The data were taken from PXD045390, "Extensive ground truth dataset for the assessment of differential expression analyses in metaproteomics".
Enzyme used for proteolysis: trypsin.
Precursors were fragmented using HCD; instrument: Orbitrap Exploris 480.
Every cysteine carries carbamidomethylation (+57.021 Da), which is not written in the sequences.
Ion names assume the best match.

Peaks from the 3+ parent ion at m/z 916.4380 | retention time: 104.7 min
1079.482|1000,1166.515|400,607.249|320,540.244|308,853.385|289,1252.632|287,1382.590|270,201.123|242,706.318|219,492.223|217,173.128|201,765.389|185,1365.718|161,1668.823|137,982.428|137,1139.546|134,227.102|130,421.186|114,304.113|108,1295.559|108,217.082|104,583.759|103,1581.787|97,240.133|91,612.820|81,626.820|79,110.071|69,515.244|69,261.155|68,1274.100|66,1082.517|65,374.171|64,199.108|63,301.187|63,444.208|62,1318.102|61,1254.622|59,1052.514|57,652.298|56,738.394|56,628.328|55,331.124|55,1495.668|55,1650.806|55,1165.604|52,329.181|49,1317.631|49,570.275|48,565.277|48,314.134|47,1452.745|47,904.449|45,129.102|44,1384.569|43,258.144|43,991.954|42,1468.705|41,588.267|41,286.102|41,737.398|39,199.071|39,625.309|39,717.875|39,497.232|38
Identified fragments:
immonium H: 110.07
y1-H2O: 129.10
a2: 173.13
internal SE-H2O: 199.07
internal PE-CO: 199.11
b2: 201.12
internal SE: 217.08
internal PE: 227.10
b3-H2O: 240.13
b3: 258.14
y2: 261.16
internal SES-H2O: 286.10
a4: 301.19
internal SES: 304.11
internal ESP: 314.13
b4: 329.18
internal SGAD: 331.12
internal PEF: 374.17
y3: 421.19
b5: 444.21
y4: 492.22
b6-H2O: 497.23
b6: 515.24
y9²⁺: 540.24
b12²⁺: 570.28
y10²⁺: 583.76
internal PEFVD: 588.27
y5: 607.25
b13²⁺: 626.82
b7: 628.33
y6: 706.32
b15-H2O²⁺: 717.88
a8: 737.40
b8: 765.39
y7: 853.39
y8: 982.43
y18²⁺: 991.95
y9: 1079.48
b11: 1082.52
b12: 1139.55
y10: 1166.52
b13: 1252.63
y24²⁺: 1274.10
y11: 1295.56
b14: 1365.72
y12: 1382.59
b15: 1452.75
y13: 1495.67
b16: 1581.79
b17-H2O: 1650.81
b17: 1668.82
Matches: {"LSGADAIHPGYGLLSESPEFVDACNK": "near certain, 99%"}
Molecular formula: C120H183N31O41S
Calculated mass: 2746.2908 Da
Error: +0.5 ppm
Intensity explained: 91%
Backbone bonds with an ion: 21 of 25
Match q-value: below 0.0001
Neutral mass: 2746.292 Da
Order not shown by the fragments: L1-S2, P9-Y11, N25-K26